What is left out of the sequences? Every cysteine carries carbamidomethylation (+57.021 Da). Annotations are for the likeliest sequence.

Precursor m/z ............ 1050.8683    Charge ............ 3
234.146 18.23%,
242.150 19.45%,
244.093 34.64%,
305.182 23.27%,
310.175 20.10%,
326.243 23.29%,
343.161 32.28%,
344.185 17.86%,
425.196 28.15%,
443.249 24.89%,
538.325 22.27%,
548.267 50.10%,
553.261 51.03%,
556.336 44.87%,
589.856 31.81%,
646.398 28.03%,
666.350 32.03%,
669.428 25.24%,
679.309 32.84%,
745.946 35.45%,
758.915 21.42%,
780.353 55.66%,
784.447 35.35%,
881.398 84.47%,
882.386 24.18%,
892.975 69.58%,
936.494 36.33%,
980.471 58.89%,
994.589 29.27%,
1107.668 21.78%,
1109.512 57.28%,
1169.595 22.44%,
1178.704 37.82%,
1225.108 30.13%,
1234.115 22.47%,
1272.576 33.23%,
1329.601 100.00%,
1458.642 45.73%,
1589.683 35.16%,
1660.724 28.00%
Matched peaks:
ion	m/z
y2+ +SK	234.146
y3+ +A	305.182
y5+ +NE	548.267
y6+ +M	679.309
y7+ +T	780.353
y8+ +T	881.398
y9+ +V	980.471
y10+ +E	1109.512
y11+ +Y	1272.576
y12+ +G	1329.601
y13+ +E	1458.642
y14+ +M	1589.683
y15+ +A	1660.724
b3+ +VLI	326.243
b5+ +TE	556.336
b7+ +ID	784.447
b9+ +PI	994.589
b10+ +I	1107.668
b11+ +A	1178.704
b5-H2O+	538.325
internal LQ	242.150
internal NE	244.093
Possible peptides:
#1 VLITEIDPIIALQAAMEGYEVTTMNEASK: very high, 99%
Mods: none | Molecular formula: C138H228N32O47S2 | Precursor mass error: -1.4 ppm | Explained intensity: 62% | Cleavages seen: 19 of 28 | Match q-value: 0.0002

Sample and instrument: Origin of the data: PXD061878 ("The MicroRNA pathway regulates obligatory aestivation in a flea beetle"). Sample source (organism): Psylliodes chrysocephalus. The sample: material: whole body, adult females (pool of 4). The digest was prepared with trypsin. For these measurements the instrument was Q Exactive and fragmentation was done by HCD.